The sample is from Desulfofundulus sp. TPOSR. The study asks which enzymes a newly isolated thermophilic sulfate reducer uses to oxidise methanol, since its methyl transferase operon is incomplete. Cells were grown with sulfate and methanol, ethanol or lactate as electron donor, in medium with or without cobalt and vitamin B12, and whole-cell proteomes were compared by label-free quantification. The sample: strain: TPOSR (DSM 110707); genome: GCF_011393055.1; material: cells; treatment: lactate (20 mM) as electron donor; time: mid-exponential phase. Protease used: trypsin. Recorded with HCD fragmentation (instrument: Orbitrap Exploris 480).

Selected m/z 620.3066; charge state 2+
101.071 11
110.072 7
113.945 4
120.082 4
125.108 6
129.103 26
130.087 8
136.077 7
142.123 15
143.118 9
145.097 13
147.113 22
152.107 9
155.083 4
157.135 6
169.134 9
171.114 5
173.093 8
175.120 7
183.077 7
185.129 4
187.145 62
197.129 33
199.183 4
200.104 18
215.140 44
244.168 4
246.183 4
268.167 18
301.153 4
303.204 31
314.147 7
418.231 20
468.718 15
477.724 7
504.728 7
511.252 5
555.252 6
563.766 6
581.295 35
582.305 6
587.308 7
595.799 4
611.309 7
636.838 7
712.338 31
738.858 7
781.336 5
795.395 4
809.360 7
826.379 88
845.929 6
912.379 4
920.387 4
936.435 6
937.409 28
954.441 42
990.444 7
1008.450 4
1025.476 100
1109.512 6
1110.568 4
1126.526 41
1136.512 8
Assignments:
147.11  y1
246.18  y2
303.20  y3
418.23  y4
581.30  y5
712.34  y6
826.38  y7
954.44  y8
477.72  y8^2+
1025.48  y9
1126.53  y10
563.77  y10^2+
215.14  b2
937.41  b8
129.10  y1-H2O
130.09  y1-NH3
809.36  y7-NH3
936.44  y8-H2O
468.72  y8-H2O^2+
1008.45  y9-NH3
504.73  y9-NH3^2+
555.25  y10-NH3^2+
197.13  b2-H2O
268.17  b3-H2O
511.25  b5-NH3
920.39  b8-NH3
187.15  a2
611.31  prec-H2O^2+
145.10  internal-TA-CO
155.08  internal-TA-H2O
173.09  internal-TA
200.10  internal-AQ
301.15  internal-TAQ
314.15  internal-AQN
101.07  imm(Q)
136.08  imm(Y)
Candidate: LTAQNMYDGVK
Estimated probability: 0.99
Calculated mass: 1238.5965 Da
Precursor mass error: +1.7 ppm
Explained intensity: 82%
From protein: TRAP-type C4-dicarboxylate transport system, substrate-binding protein (SAMN02745219_00230, A0A1M6APT6)
Residues: 87-97
Observed mass: 1238.599 Da
Peptide ends: one end was not made by the enzyme
Stretches of unproven order: none